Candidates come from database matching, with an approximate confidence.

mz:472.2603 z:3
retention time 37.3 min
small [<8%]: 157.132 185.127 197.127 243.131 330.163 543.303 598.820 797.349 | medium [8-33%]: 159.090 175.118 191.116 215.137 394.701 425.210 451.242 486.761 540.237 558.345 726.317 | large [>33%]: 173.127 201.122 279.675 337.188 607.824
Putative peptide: TVEIALN(+0.98)DGGLRR
How sure: firm
Other contenders: none found
Chemical formula: C59H103N19O21; Error: +1.0 ppm; Matched intensity: 80%; Order not fixed by the main ion series: T1-V2, G9-R12
Annotation:
y1+	175.118
y5+	558.345
y5++	279.675
y6++	337.188
y7++	394.701
y8++	451.242
y9++	486.761
y10++	543.303
y11++	607.824
b2+	201.122
b3+	330.163
y11-H2O++	598.820
a2+	173.127
int. IA-CO	157.132
int. IA	185.127
int. EI-CO	215.137
int. EI	243.131

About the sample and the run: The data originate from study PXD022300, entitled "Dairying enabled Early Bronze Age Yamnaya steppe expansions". Ancient dental calculus from individuals of the western Eurasian steppe, from the Eneolithic to the Late Bronze Age, was analysed by shotgun palaeoproteomics. The aim was to detect dietary milk proteins and their animal source, and to test whether dairying began at the start of the Early Bronze Age. Each run is one individual's calculus extract. Experimental condition: organism: Homo sapiens; material: dental calculus (ancient). Enzymatic digestion was performed using trypsin. Instrument for these spectra: Q Exactive HF.